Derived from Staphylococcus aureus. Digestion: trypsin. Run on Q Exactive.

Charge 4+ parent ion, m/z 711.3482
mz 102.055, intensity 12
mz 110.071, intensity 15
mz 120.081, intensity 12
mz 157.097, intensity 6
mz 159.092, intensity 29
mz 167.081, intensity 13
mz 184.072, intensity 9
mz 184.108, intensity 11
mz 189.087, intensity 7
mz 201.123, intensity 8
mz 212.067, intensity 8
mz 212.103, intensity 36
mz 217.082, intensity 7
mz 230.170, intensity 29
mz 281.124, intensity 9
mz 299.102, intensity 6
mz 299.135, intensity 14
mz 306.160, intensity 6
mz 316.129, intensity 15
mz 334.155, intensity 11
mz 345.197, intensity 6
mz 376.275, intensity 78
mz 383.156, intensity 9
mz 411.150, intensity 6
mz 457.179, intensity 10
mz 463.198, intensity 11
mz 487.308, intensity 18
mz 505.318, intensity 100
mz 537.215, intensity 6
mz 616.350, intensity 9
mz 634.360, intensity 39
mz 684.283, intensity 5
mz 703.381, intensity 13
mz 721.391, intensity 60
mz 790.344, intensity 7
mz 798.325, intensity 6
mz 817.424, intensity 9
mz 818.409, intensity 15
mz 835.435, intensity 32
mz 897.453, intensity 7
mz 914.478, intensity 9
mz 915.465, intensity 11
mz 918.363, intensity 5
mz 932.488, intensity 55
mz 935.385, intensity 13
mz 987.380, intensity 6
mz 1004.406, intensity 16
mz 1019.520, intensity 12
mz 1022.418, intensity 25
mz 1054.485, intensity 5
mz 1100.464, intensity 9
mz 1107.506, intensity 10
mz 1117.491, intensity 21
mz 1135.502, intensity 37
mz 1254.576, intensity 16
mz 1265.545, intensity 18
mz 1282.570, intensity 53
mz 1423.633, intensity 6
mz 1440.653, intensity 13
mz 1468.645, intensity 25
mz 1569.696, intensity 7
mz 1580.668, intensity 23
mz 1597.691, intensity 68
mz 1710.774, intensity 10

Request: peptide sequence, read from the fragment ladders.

The neutral mass calculated from the precursor m/z 711.3482 and charge 4+ is 2841.364 Da.

y series, read from the C-terminus, starting from water plus a proton (19.018):
y1 376.275: +357.257 = K(+229.16)
y2 505.318: +129.043 = E
y3 634.360: +129.042 = E
y4 721.391: +87.031 = S
y5 835.435: +114.044 = N
y6 932.488: +97.053 = P
y7 1019.520: +87.032 = S
Subtracting the last y ion from MH+: 1822.85 = a stretch that the mass alone does not identify

b ions read from the N-terminal end; the starting point is a proton (1.007):
b? 537.215: +536.208 = a stretch that the mass alone does not identify
b? 684.283: +147.068 = F
b? 798.325: +114.042 = N
b? 935.385: +137.060 = H
b? 1022.418: +87.033 = S
b? 1135.502: +113.084 = L/I
b? 1282.570: +147.068 = F
b? 1468.645: +186.075 = W
b? 1597.691: +129.046 = E
b? 1710.774: +113.083 = L/I

Between the cleavages of b 1710.774 and y 1019.520, by the precursor mass: 113.08 = L/I

Together the steps give <gap 536.208>FNHSLFWELLSPNSEEK(tmt), with each open stretch written as its mass. L = Leu or Ile.

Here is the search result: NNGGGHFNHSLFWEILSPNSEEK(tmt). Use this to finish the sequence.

- NNGGGH: calculated 536.209, observed 536.208
Peptide mass: 2841.367 Da (calculated).

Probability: 0.99
Peak identities: y1 +K(tmt) 376.28; y2 +E 505.32; y3 +E 634.36; y4 +S 721.39; y5 +N 835.44; y6 +P 932.49; y7 +S 1019.52; b6 537.22; b7 +F 684.28; b8 +N 798.33; b9 +H 935.39; b10 +S 1022.42; b11 +L 1135.50; b12 +F 1282.57; b13 +W 1468.65; b14 +E 1597.69; b15 +I 1710.77; y2-H2O 487.31; y3-H2O 616.35; y4-H2O 703.38; y5-H2O 817.42; y5-NH3 818.41; y6-H2O 914.48; y6-NH3 915.47; b2-NH3 212.07; b9-NH3 918.36; b10-H2O 1004.41; b11-H2O 1117.49; b12-NH3 1265.55; b14-NH3 1580.67; b14-H2O(2+) 790.34; a11 1107.51; a12 1254.58; a13 1440.65; a14 1569.70; internal-PN-CO 184.11; internal-SE-CO 189.09; internal-SL 201.12; internal-PN 212.10; internal-SE 217.08; internal-SPN-H2O 281.12; internal-SPN 299.14; internal-FW-CO 306.16; internal-WE 316.13; internal-FW 334.16; internal-FWE 463.20; imm. E 102.06; imm. H 110.07; imm. F 120.08; imm. W 159.09; whole tag 230.17